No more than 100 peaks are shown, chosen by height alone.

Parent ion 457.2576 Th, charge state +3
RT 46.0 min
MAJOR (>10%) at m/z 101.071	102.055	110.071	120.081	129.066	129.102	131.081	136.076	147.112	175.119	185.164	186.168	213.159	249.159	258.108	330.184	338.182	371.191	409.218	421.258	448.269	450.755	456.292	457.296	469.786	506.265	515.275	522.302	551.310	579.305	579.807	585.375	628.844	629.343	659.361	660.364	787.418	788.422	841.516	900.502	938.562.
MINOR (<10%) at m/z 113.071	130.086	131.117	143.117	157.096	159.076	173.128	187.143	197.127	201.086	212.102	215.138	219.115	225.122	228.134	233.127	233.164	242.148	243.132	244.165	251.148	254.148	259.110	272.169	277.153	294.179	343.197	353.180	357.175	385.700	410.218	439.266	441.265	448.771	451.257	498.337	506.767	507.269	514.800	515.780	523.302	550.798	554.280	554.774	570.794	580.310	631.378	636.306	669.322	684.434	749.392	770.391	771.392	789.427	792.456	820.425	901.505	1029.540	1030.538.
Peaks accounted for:
101.071	imm. Q
102.055	imm. E
110.071	imm. H
129.066	int GA
129.102	int VG-CO
136.076	imm. Y
157.096	int VG
175.119	y1
185.164	a2
186.168	a2 M+1
201.086	int AE
213.159	b2
215.138	int EL-CO
225.122	int EL-H2O
228.134	int VGA
242.148	int LQ
243.132	int EL
251.148	int HI
258.108	int GAE
259.110	int GAE M+1
330.184	y5^2+
338.182	y2
353.180	int ELQ-H2O
357.175	int VGAE
371.191	int ELQ
385.700	y6-NH3^2+
409.218	y3
410.218	y3 M+1
450.755	y7^2+
451.257	y7^2+ M+1
515.275	y8^2+
515.780	y8^2+ M+1
522.302	y4
523.302	y4 M+1
550.798	y9^2+
570.794	y10-NH3^2+
579.305	y10^2+
579.807	y10^2+ M+1
580.310	y10^2+ M+2
628.844	y11^2+
629.343	y11^2+ M+1
659.361	y5
660.364	y5 M+1
770.391	y6-NH3
771.392	y6-NH3 M+1
787.418	y6
788.422	y6 M+1
789.427	y6 M+2
900.502	y7
901.505	y7 M+1
1029.540	y8
1030.538	y8 M+1
Candidate: IVGAELQHIAYR, near certain
Mods: none
Molecular formula: C62H100N18O17
Monoisotopic mass: 1368.7514 Da
Explained intensity: 65%
Order not fixed by the main ion series: none

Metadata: Sample species: Nasonia vitripennis. The protease used was trypsin. The peptides were measured on Q Exactive HF.